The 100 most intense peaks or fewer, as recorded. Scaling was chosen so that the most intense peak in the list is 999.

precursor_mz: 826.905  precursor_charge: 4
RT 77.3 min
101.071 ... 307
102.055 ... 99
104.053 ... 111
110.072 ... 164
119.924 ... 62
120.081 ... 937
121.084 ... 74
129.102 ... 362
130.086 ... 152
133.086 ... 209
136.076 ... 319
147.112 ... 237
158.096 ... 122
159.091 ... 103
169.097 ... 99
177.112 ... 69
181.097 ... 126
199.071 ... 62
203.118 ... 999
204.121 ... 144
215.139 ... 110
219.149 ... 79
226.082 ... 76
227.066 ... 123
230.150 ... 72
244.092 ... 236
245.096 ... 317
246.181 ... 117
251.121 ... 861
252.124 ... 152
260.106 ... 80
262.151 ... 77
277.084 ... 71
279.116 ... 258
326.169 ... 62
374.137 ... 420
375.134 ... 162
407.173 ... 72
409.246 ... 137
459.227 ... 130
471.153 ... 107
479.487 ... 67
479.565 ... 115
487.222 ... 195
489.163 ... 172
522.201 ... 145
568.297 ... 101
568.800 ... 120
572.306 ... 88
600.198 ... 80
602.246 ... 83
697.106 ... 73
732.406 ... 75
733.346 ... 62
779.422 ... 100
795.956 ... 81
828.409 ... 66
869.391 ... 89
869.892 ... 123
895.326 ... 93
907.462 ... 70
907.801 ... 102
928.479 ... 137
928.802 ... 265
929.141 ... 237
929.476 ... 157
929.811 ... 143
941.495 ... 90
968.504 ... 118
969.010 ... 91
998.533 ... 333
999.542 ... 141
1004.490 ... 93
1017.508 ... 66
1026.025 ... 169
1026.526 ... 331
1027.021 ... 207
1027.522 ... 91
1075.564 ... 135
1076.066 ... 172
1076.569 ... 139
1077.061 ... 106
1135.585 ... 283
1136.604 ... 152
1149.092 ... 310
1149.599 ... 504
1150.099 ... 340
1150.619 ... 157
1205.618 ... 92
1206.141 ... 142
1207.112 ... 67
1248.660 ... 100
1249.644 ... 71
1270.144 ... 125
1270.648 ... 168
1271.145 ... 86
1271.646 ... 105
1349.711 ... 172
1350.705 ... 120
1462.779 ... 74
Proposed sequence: FMQDPM(ox)EIFVDDETKLTLHGLQQYYVK
Reliability: 99%
Formula: C150H226N34O46S2
Calculated monoisotopic mass: 3303.5832 Da
Backbone bonds with an ion: 20 of 26
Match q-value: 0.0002
Species: Homo sapiens
Precursor neutral mass: 3303.591 Da
Residues whose order the peaks leave open: F1-M2, P5-M6, D12-T14, L21-Q23
Ions assigned: 147.112 y1; 246.181 y2; 409.246 y3; 572.306 y4; 941.495 y7; 998.533 y8; 1135.585 y9; 568.297 y9++; 1248.660 y10; 1349.711 y11; 1462.779 y12; 795.956 y13++; 968.504 y16++; 1026.025 y17++; 1075.564 y18++; 1149.092 y19++; 1205.618 y20++; 1270.144 y21++; 928.479 y23+++; 279.116 b2; 407.173 b3; 522.201 b4; 895.326 b7; 129.102 y1-H2O; 130.086 y1-NH3; 1017.508 y17-NH3++; 251.121 a2; 215.139 int. LT; 230.150 int. TK; 244.092 int. QD; 245.096 int. PM(ox); 260.106 int. MQ; 277.084 int. M(ox)E; 374.137 int. PM(ox)E; 375.134 int. MQD; 487.222 int. PM(ox)EI; 489.163 int. DPM(ox)E; 101.071 Q immonium; 102.055 E immonium; 104.053 M immonium; 110.072 H immonium; 120.081 F immonium; 136.076 Y immonium; 121.084 F immonium M+1; 252.124 a2 M+1; 568.800 y9++ M+1; 969.010 y16++ M+1; 999.542 y8 M+1; 1026.526 y17++ M+1; 1027.021 y17++ M+2; 1027.522 y17++ M+3; 1076.066 y18++ M+1; 1076.569 y18++ M+2; 1077.061 y18++ M+3; 1149.599 y19++ M+1; 1150.099 y19++ M+2; 1270.648 y21++ M+1; 1271.145 y21++ M+2; 1271.646 y21++ M+3; 1350.705 y11 M+1

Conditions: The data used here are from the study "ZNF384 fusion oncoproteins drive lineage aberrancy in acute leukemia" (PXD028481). This one is from Homo sapiens. Experimental condition: extract: RIME chromatin immunoprecipitation. Digested with trypsin. Setup: Q Exactive, HCD.